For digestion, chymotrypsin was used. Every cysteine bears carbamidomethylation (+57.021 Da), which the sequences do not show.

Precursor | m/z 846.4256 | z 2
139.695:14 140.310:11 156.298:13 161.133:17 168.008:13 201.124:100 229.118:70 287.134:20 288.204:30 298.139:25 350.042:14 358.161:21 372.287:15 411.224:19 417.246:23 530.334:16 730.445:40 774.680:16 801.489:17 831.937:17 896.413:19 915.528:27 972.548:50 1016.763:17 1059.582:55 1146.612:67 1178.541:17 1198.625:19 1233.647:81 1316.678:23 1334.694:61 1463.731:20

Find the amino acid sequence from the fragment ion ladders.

Charge 2+ and m/z 846.4256 put the neutral mass of the precursor at 1690.837 Da.

y series from the C-terminal end, starting value H2O + H+ (19.018):
y2 288.204: +269.186 = a gap, perhaps L/I + R
y3 417.246: +129.042 = E
y4 530.334: +113.088 = L/I
y6 730.445: +200.111 = a gap, perhaps L/I + S, or T + V
y7 801.489: +71.044 = A
y8 915.528: +114.039 = N
y9 972.548: +57.020 = G
y10 1059.582: +87.034 = S
y11 1146.612: +87.030 = S
y12 1233.647: +87.035 = S
y13 1334.694: +101.047 = T
y14 1463.731: +129.037 = E
Gap between the last y ion and the whole peptide (MH+): 228.11 = a gap, perhaps D + L/I, or E + V, or M + P

b-ion ladder, read starting at the N-terminus, from a single proton (1.007):
b2 229.118: +228.111 = a gap, perhaps D + L/I, or E + V, or M + P
b3 358.161: +129.043 = E

Together the steps give <228.111>ETSSSGNA<200.111>LE<269.186>, with each open stretch written as its mass. Any L could be I.

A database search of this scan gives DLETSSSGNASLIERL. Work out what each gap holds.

228.111: DL, 228.111 by calculation
200.111: SL, 200.116 by calculation
269.186: RL, 269.185 by calculation
Its calculated mass is 1690.837 Da, and the precursor gives 1690.837.

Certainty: 0.99
Annotation:
201.124,a2
229.118,b2
288.204,y2
358.161,b3
417.246,y3
530.334,y4
730.445,y6
801.489,y7
915.528,y8
972.548,y9
1059.582,y10
1146.612,y11
1233.647,y12
1316.678,y13-18
1334.694,y13
1463.731,y14